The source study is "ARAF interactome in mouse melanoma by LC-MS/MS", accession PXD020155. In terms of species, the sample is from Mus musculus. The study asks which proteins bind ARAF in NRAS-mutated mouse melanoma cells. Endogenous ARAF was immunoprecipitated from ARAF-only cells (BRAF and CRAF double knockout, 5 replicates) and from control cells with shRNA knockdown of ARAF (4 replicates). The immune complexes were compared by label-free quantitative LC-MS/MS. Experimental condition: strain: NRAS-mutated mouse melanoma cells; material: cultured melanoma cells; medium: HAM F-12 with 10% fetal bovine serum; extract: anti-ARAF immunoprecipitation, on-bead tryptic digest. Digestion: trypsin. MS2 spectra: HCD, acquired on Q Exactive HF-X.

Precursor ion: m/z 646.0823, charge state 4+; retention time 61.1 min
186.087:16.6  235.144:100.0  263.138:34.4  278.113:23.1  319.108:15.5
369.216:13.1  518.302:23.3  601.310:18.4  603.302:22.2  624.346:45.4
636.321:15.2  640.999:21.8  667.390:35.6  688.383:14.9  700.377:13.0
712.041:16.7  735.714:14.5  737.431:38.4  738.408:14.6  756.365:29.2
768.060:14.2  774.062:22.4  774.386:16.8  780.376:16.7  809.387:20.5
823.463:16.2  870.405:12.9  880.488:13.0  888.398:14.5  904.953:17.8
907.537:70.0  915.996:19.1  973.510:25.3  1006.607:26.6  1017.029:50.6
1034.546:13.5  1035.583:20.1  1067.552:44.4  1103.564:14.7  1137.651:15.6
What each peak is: 624.346 -> y5+, 737.431 -> y6+ +I, 369.216 -> y6++, 907.537 -> y8+ +GI, 1006.607 -> y9+ +V, 1137.651 -> y10+ +M, 880.488 -> y15++, 915.996 -> y16++ +A, 973.510 -> y17++ +D, 1017.029 -> y18++ +S, 1067.552 -> y19++ +T, 712.041 -> y19+++, 735.714 -> y20+++ +A, 263.138 -> b2+ +VY, 235.144 -> a2+, 186.087 -> int. NA, 278.113 -> int. YN
Peptide call: VYNATSDADLKEHMVGIIFSRSK, probability 99%
Mods: none
Molecular formula: C113H181N31O36S
Calculated monoisotopic mass: 2580.3006 Da
Error: -0.2 ppm
Share of listed intensity explained: 57%
Backbone bonds with an ion: 12 of 22
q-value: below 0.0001
Protein: E3 ubiquitin-protein ligase MYCBP2 (Mycbp2, Q7TPH6)
Location: 4010-4032
Neutral mass: 2580.300 Da
Residues the ladder does not order: V1-Y2, D9-H13, G16-I17, F19-K23